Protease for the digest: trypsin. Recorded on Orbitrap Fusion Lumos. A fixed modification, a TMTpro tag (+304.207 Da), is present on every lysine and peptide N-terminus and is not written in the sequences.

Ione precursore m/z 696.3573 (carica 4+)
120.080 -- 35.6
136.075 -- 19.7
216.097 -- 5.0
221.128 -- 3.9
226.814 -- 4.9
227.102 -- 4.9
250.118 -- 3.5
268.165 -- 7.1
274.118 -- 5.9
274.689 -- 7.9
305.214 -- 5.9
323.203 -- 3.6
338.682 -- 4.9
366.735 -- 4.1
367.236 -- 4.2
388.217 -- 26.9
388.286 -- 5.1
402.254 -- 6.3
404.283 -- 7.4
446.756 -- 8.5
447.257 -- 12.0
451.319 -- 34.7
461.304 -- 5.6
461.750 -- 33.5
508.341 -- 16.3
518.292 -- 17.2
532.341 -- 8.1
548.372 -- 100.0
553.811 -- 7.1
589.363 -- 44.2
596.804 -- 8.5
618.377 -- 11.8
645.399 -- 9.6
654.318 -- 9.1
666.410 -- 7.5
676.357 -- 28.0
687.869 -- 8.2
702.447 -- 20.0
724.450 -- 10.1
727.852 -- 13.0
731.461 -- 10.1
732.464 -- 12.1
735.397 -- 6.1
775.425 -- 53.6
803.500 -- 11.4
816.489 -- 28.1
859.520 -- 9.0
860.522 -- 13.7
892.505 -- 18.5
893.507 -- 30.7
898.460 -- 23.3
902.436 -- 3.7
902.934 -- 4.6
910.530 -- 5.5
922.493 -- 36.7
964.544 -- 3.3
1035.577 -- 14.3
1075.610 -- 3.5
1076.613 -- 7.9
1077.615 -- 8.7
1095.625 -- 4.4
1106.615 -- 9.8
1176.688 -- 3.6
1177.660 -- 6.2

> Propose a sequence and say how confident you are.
{"VGAGINYTTFFDNGFNDHGK": 0.99}

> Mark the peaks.
y1 at 451.319 | y2 at 508.341 | y3 at 645.399 | y3^2+ at 323.203 | y8^2+ at 596.804 | y9^2+ at 654.318 | y10^2+ at 727.852 | y13^2+ at 902.436 | b1 at 404.283 | b2 at 461.304 | b3 at 532.341 | b4 at 589.363 | b5 at 702.447 | b6 at 816.489 | imm. F at 120.080 | imm. Y at 136.075 | intact tag at 305.214 | y13^2+ isotope at 902.934

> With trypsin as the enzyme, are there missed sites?
Missed cleavages: none.

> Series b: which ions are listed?
b1, b2, b3, b4, b5 and b6.

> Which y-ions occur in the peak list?
y1, y2, y3, y8, y9, y10 and y13.